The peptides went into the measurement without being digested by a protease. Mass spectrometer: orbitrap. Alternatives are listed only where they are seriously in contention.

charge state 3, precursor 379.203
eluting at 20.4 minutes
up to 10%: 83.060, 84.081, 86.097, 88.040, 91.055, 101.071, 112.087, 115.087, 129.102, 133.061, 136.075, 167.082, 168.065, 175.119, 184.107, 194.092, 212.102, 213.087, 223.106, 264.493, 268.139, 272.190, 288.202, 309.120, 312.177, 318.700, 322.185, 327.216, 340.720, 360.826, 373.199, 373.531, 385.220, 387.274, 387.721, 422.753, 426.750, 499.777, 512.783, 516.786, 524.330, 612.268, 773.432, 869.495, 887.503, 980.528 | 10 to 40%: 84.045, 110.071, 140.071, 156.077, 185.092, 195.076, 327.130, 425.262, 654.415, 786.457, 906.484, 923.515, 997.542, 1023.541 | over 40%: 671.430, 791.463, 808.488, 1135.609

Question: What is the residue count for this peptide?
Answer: Residues: 9.

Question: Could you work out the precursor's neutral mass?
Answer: Take the m/z, subtract 1.00728, multiply what remains by 3, and you get 1134.587 Da.

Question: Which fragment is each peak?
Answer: 156.077 [y1+], 312.177 [y2+], 425.262 [y3+], 524.330 [y4+], 340.720 [y5++], 808.488 [y6+], 923.515 [y7+], 512.783 [y8++], 213.087 [b2+], 612.268 [b5+], 980.528 [b8+], 791.463 [y6-NH3+], 906.484 [y7-NH3+], 195.076 [b2-H2O+], 84.045 [a1+], 185.092 [a2+], 373.199 [prec-H2O+++], 373.531 [prec-NH3+++], 86.097 [immonium L/I], 88.040 [immonium D], 101.071 [immonium Q], 110.071 [immonium H], 112.087 [immonium R-NH3]

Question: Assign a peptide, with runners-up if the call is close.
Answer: [Gln->pyro-Glu]-QTDQRVLRH
P(correct): 99%

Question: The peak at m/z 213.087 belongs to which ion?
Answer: The peak at m/z 213.087 is assigned to b2+, which represents the first 2 residues (QT), charge 1+.

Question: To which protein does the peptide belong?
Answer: Small G protein signaling modulator 3 (SGSM3, Q96HU1), residues 245 to 253.

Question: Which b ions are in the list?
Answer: b2, b5 and b8.